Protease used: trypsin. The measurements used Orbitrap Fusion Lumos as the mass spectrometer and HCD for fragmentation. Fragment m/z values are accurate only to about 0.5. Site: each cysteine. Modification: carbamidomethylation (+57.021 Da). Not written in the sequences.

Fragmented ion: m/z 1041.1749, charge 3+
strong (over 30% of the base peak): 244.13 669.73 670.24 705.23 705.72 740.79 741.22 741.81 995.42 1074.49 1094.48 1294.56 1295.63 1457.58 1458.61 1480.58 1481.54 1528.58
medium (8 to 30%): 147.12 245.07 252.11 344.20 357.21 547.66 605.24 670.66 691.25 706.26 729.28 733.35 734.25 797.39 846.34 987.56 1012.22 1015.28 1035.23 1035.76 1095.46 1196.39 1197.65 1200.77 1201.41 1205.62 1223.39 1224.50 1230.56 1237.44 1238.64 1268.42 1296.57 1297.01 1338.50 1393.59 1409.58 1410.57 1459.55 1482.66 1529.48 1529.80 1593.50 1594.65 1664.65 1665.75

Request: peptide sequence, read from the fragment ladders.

The precursor sits at m/z 1041.1749 with charge 3+, so the neutral mass is 3120.503 Da.

Here is the y series, read from the C-terminus and starting from water plus a proton (19.018):
y1 147.12: +128.10 = K/Q
y2 244.13: +97.01 = P
y3 357.21: +113.08 = L/I
y5 605.24: +248.03 = possibly F + T, or M(+15.99) + T (order not shown)
y6 733.35: +128.11 = K/Q
y7 846.34: +112.99 = L/I
y9 1074.49: +228.15 = possibly D + L/I, or E + V, or M + P, or N + N (order not shown)
y10 1237.44: +162.95 = Y
y11 1294.56: +57.12 = G
y12 1457.58: +163.02 = Y
y13 1528.58: +71.00 = A
Last y -> MH+ (whole peptide): 1592.93 = a gap (residues unknown)

b-ion ladder, read starting at the N-terminus, from a single proton (1.007):
b? 995.42: +994.41 = a gap (residues unknown)
b? 1094.48: +99.06 = V
b? 1223.39: +128.91 = E
b? 1338.50: +115.11 = D
b? 1409.58: +71.08 = A
b? 1480.58: +71.00 = A
b? 1664.65: +184.07 = possibly A + L/I, or P + S (order not shown)

From b 1480.58, y 1528.58 and the neutral mass: 113.36 = L/I

So far the sequence reads {994.41}VEDAALAYGY{228.15}L(K/Q){248.03}LP(K/Q), with masses in place of the unread parts. Mass does not tell L from I, so L stands for either.

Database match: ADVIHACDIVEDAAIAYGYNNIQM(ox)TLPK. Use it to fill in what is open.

Gap 994.41 -> ADVIHAC(cam)DI (994.454)
Gap 228.15 -> NN (228.086)
Gap 248.03 -> M(ox)T (248.083)
Total: 3120.490 Da calculated, 3120.503 Da from the precursor.

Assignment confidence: 99%
Interpreted peaks: 147.12: y1 | 244.13: y2 | 357.21: y3 | 547.66: b10++ | 605.24: y5 | 669.73: b12++ | 705.23: b13++ | 729.28: y12++ | 733.35: y6 | 734.25: y6 13C | 740.79: b14++ | 797.39: b15++ | 846.34: y7 | 995.42: b9 | 1035.23: prec-H2O+++ | 1074.49: y9 | 1094.48: b10 | 1095.46: b10 13C | 1223.39: b11 | 1237.44: y10 | 1238.64: y10 13C | 1294.56: y11 | 1295.63: y11 13C | 1338.50: b12 | 1409.58: b13 | 1410.57: b13 13C | 1457.58: y12 | 1458.61: y12 13C | 1480.58: b14 | 1481.54: b14 13C | 1528.58: y13 | 1529.48: y13 13C | 1664.65: b16 | 1665.75: b16 13C